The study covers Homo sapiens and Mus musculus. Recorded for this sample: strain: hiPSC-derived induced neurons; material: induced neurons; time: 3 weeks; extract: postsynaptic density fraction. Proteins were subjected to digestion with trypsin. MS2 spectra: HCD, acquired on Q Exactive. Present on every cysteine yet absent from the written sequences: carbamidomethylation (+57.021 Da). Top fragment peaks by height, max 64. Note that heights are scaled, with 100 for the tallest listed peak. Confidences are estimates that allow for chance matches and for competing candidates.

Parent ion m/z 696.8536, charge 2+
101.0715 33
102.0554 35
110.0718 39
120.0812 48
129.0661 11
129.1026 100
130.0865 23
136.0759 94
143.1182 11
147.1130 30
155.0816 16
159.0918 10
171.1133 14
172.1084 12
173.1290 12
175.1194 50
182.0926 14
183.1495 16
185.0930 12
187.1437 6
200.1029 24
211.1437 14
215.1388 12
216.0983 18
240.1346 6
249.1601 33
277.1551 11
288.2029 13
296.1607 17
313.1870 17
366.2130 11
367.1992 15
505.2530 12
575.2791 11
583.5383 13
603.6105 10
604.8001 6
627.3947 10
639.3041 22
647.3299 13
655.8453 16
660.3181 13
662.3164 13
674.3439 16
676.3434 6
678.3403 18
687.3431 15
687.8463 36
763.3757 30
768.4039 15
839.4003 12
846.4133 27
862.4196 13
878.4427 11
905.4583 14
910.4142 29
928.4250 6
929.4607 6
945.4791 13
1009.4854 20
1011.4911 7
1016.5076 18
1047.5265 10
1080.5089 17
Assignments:
- y(1), 175.1194
- y(2), 288.2029
- y(5), 676.3434
- y(6), 763.3757
- y(7), 910.4142
- y(8), 1009.4854
- y(9), 1080.5089
- b(2), 200.1029
- b(3), 313.1870
- y(7)-CH4SO, 846.4133
- y(8)-CH4SO, 945.4791
- b(2)-H2O, 182.0926
- b(3)-NH3, 296.1607
- b(4)-H2O, 366.2130
- b(4)-NH3, 367.1992
- a(1), 101.0715
- a(2), 172.1084
- prec-H2O^2+, 687.8463
- imm(E), 102.0554
Peptide call: QALAVM[+15.9949]SCEVLR (99%)
Formula: C57H101N17O19S2 | Calculated monoisotopic mass: 1391.6901 Da | Precursor mass error: +1.8 ppm | Cleavages seen: 8 of 11 | From protein: Coronin-7 (CORO7, P57737) | Protein positions: 318-329 | Taxon: Homo sapiens | Precursor neutral mass: 1391.693 Da | Order not shown by the fragments: Q1-A2, C8-V10